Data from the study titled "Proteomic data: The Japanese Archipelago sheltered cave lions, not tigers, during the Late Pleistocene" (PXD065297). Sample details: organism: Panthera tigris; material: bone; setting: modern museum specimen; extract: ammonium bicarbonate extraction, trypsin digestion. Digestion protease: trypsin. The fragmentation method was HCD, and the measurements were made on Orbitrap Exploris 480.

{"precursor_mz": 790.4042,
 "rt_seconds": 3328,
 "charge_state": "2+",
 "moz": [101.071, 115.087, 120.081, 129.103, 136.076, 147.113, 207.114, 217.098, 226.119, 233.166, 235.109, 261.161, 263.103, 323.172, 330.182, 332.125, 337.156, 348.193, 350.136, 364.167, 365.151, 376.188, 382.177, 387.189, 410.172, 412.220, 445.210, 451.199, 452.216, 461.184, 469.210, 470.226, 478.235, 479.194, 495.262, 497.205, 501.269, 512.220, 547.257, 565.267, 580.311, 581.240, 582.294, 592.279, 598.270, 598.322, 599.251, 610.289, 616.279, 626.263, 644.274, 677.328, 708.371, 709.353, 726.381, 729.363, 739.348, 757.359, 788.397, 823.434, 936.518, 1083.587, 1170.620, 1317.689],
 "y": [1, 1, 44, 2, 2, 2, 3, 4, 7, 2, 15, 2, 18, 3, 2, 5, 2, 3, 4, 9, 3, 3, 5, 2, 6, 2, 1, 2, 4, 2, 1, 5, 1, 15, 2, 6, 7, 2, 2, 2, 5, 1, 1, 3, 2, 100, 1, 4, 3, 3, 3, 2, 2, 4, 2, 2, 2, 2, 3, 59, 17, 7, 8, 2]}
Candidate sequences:
  FDFSFLPQPPQEK, 90%
Formula: C76H106N16O21; Precursor mass error: +13.9 ppm; Intensity explained: 86%; Bond coverage: 9 of 12; Termini: one end was not made by the enzyme; Stretches of unproven order: F1-D2, P10-E12
Annotated peaks: 598.322 y5 | 823.434 y7 | 120.081 imm F | 263.103 b2 | 936.518 y8 | 479.194 b4-H2O | 235.109 a2 | 1170.620 y10 | 1083.587 y9 | 226.119 int. PQ | 501.269 y4 | 497.205 b4 | 410.172 b3 | 580.311 y5-H2O | 332.125 int. DFS-H2O | 382.177 a3 | 452.216 int. PPQE | 350.136 int. DFS | 709.353 y6-NH3 | 348.193 int. SFL | 626.263 b5-H2O | 644.274 b5 | 323.172 int. PQP | 616.279 a5 | 412.220 y7²⁺ | 261.161 int. FL | 233.166 int. FL-CO | 495.262 int. FSFL | 1317.689 y11 | 147.113 y1 | 729.363 a6 | 757.359 b6 | 330.182 int. SFL-H2O | 677.328 int. PQPPQE | 129.103 y1-H2O | 739.348 b6-H2O | 387.189 y3-NH3 | 726.381 y6 | 708.371 y6-H2O | 101.071 imm Q | 469.210 a4